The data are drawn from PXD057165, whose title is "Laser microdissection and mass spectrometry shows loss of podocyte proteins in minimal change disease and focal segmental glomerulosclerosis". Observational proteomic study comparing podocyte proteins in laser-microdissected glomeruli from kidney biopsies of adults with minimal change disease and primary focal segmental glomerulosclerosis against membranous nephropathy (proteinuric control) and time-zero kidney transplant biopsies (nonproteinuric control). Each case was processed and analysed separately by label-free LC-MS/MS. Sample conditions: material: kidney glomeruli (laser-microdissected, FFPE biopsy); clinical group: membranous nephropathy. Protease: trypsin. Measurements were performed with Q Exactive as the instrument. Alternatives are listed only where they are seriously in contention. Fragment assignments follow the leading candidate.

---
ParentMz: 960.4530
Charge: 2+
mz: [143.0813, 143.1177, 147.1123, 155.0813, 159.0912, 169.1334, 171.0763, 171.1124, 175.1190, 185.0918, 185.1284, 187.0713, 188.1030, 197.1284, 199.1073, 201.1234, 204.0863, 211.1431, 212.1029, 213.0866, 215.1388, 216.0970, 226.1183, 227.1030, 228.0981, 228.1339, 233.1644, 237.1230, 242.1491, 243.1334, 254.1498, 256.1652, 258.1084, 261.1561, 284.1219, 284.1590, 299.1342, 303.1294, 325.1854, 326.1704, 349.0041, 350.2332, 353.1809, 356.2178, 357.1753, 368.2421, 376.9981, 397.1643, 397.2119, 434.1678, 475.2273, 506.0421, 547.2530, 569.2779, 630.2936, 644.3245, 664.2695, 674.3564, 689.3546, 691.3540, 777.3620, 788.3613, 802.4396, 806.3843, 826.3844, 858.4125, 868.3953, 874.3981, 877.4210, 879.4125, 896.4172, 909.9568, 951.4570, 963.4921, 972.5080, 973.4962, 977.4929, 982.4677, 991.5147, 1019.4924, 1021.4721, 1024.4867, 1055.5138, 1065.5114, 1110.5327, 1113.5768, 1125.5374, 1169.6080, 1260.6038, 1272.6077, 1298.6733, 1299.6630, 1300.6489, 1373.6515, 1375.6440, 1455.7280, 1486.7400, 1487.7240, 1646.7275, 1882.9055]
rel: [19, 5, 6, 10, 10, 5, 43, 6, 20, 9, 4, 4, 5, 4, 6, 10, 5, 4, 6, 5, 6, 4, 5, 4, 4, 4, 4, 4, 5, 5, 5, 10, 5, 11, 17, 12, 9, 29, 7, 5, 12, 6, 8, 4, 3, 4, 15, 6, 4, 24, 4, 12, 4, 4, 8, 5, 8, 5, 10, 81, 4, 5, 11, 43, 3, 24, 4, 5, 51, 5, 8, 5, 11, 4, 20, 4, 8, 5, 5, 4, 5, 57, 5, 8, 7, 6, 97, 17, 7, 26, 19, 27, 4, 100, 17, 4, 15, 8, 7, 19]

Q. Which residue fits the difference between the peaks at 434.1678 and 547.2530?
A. Difference 113.0852, in line with leucine or isoleucine (L/I) (residue mass 113.0841).

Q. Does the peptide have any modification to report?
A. Yes, this peptide has deamidation on N11.

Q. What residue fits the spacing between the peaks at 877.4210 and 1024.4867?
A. It works out to 147.0657, which fits phenylalanine (F) (residue mass 147.0684).

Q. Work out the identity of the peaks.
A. 175.1190 y1, 691.3540 y7, 806.3843 y8, 877.4210 y9, 1024.4867 y10, 1125.5374 y11, 1272.6077 y12, 1373.6515 y13, 1486.7400 y14, 303.1294 b3, 434.1678 b4, 547.2530 b5, 896.4172 b8, 630.2936 b6-18, 777.3620 b7-18, 951.4570 prec-18^2, 143.1177 internal VA-28, 171.1124 internal VA, 187.0713 internal AN[+0.9840], 188.1030 internal SQ-28, 197.1284 internal IT-18, 215.1388 internal IT, 216.0970 internal SQ, 228.1339 internal GVA

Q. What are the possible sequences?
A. SSQMITFTFAN[+0.9840]GGVATMR, probability 0.99

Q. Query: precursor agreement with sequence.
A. Theory gives m/z 960.4531; the error is then -0.1 ppm.

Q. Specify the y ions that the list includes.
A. y1, y7, y8, y9, y10, y11, y12, y13 and y14.

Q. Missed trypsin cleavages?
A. None were missed.

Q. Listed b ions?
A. b3, b4, b5 and b8.